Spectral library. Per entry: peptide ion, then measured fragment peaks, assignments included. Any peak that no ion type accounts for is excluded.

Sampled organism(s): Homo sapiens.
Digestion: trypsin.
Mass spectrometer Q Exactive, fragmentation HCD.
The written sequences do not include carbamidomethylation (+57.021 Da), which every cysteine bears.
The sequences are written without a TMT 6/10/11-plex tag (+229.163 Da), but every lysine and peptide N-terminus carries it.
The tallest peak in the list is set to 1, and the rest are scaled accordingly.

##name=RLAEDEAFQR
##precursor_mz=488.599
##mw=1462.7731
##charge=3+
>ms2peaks
(101.071, 0.063) <imm. Q>
(102.055, 0.139) <imm. E>
(112.087, 0.063) <imm. R-NH3>
(120.081, 0.503) <imm. F>
(158.093, 0.095) <y1-NH3>
(175.119, 0.455) <y1>
(193.640, 0.125) <b1^2>
(245.077, 0.079) <internal-ED>
(276.135, 0.072) <internal-FQ>
(286.151, 0.164) <y2-NH3>
(303.178, 0.134) <y2>
(316.114, 0.052) <internal-AED>
(350.222, 0.146) <b4^2>
(407.736, 1.000) <b5^2>
(433.220, 0.064) <y3-NH3>
(450.247, 0.299) <y3>
(472.257, 0.661) <b6^2>
(482.330, 0.332) <b2-NH3>
(482.596, 0.051) <precursor-H2O^3>
(507.776, 0.497) <b7^2>
(521.284, 0.441) <y4>
(553.367, 0.343) <b3-NH3>
(581.310, 0.118) <b8^2>
(632.316, 0.107) <y5-H2O>
(645.339, 0.054) <b9^2>
(650.327, 0.388) <y5>
(682.410, 0.115) <b4-NH3>
(765.354, 0.229) <y6>
(797.437, 0.182) <b5-NH3>
(814.464, 0.091) <b5>
(894.397, 0.081) <y7>
(926.480, 0.051) <b6-NH3>
(943.507, 0.122) <b6>
(965.434, 0.075) <y8>
(986.548, 0.056) <a7>
(1014.544, 0.124) <b7>
(1078.517, 0.065) <y9>
$$$$
Conf.: confident

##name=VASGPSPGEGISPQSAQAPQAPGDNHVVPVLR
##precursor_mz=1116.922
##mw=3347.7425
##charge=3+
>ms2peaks
(101.071, 0.123) <imm. Q>
(175.119, 0.285) <y1>
(185.092, 0.088) <internal-PS>
(197.129, 0.087) <internal-VP>
(198.124, 0.157) <internal-PQ-CO>
(200.103, 0.104) <internal-AQ>
(226.119, 0.862) <internal-PQ>
(230.170, 0.302) <whole tag>
(252.109, 0.087) <internal-NH>
(271.177, 0.086) <y2-NH3>
(284.125, 0.195) <internal-PGE>
(287.136, 0.081) <internal-QSA>
(295.141, 0.253) <internal-SPQ-H2O>
(297.156, 0.274) <internal-QAP>
(301.244, 0.209) <a1>
(313.151, 0.354) <internal-SPQ>
(329.239, 0.323) <b1>
(341.146, 0.177) <internal-PGEG>
(351.178, 0.109) <internal-NHV>
(384.189, 0.128) <internal-PQSA>
(400.277, 0.395) <b2>
(426.236, 0.086) <internal-ISPQ>
(467.298, 0.138) <y4-NH3>
(484.325, 0.858) <y4>
(487.309, 0.309) <b3>
(512.247, 0.121) <internal-PQSAQ>
(521.211, 0.215) <internal-PGDNH>
(541.263, 0.111) <internal-PGEGIS>
(544.331, 0.344) <b4>
(583.285, 0.076) <internal-PQSAQA>
(583.394, 0.355) <y5>
(601.837, 0.191) <y11^2>
(620.280, 0.248) <internal-PGDNHV>
(682.462, 0.169) <y6>
(700.421, 0.321) <a6>
(710.406, 0.148) <b6-H2O>
(728.416, 1.000) <b6>
(819.522, 0.120) <y7>
(882.490, 0.114) <b8>
(933.565, 0.495) <y8>
(983.539, 0.083) <a9>
(1011.533, 0.263) <b9>
(1068.555, 0.449) <b10>
(1153.642, 0.158) <a11>
(1181.639, 0.320) <b11>
(1202.665, 0.513) <y11>
(1203.668, 0.526) <y11 iso1>
(1268.671, 0.280) <b12>
(1269.673, 0.283) <b12 iso1>
(1273.702, 0.126) <y12>
(1498.813, 0.332) <y14>
(1499.815, 0.435) <y14 iso1>
$$$$
Conf.: confident

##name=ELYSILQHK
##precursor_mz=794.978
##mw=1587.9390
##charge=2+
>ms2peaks
(110.071, 0.095) <imm. H>
(136.076, 0.158) <imm. Y>
(230.170, 1.000) <whole tag>
(331.218, 0.269) <a1>
(359.213, 0.474) <b1>
(376.276, 0.628) <y1>
(444.303, 0.156) <a2>
(472.298, 0.382) <b2>
(513.335, 0.512) <y2>
(607.368, 0.062) <a3>
(624.367, 0.197) <y3-NH3>
(635.362, 0.245) <b3>
(641.393, 0.209) <y3>
(694.399, 0.077) <a4>
(704.382, 0.194) <b4-H2O>
(722.394, 0.542) <b4>
(754.479, 0.258) <y4>
(785.973, 0.057) <precursor-H2O^2>
(786.463, 0.089) <precursor-NH3^2>
(807.482, 0.091) <a5>
(817.465, 0.210) <b5-H2O>
(835.478, 0.340) <b5>
(948.561, 0.390) <b6>
(954.596, 0.169) <y6>
(1076.620, 0.346) <b7>
(1117.654, 0.138) <y7>
(1213.671, 0.065) <b8>
(1230.736, 0.072) <y8>
$$$$
Conf.: confident

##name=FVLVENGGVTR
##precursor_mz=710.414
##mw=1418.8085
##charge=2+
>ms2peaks
(120.081, 0.070) <imm. F>
(158.092, 0.088) <y1-NH3>
(175.119, 0.296) <y1>
(230.170, 1.000) <whole tag>
(259.140, 0.104) <y2-NH3>
(349.244, 0.240) <a1>
(377.239, 0.506) <b1>
(448.313, 0.055) <a2>
(476.308, 0.322) <b2>
(489.279, 0.074) <y5>
(586.294, 0.048) <y6-NH3>
(589.392, 0.276) <b3>
(603.322, 0.189) <y6>
(688.461, 0.164) <b4>
(732.366, 0.077) <y7>
(817.505, 0.131) <b5>
(831.433, 0.153) <y8>
(944.517, 0.231) <y9>
(1043.586, 0.308) <y10>
(1045.590, 0.150) <b8>
(1144.658, 0.061) <b9>
$$$$
Conf.: confident

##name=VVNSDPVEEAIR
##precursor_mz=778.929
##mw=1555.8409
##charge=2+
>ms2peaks
(158.092, 0.034) <y1-NH3>
(169.134, 0.051) <internal-PV-CO>
(175.119, 0.216) <y1>
(197.129, 0.037) <internal-PV>
(230.170, 0.516) <whole tag>
(271.177, 0.031) <y2-NH3>
(301.244, 0.224) <a1>
(326.171, 0.067) <internal-PVE>
(329.239, 0.285) <b1>
(330.130, 0.035) <internal-EEA>
(359.240, 0.110) <y3>
(400.313, 0.030) <a2>
(428.308, 0.114) <b2>
(455.214, 0.050) <internal-PVEE>
(488.283, 0.124) <y4>
(526.252, 0.070) <internal-PVEEA>
(542.351, 0.072) <b3>
(629.383, 0.055) <b4>
(744.410, 0.513) <b5>
(795.439, 0.025) <y7-H2O>
(796.422, 0.035) <y7-NH3>
(813.448, 1.000) <y7>
(841.466, 0.027) <b6>
(940.531, 0.042) <b7>
(1015.507, 0.031) <y9>
(1069.573, 0.039) <b8>
(1129.549, 0.070) <y10>
(1198.616, 0.045) <b9>
(1228.617, 0.108) <y11>
(1269.652, 0.029) <b10>
$$$$
Conf.: confident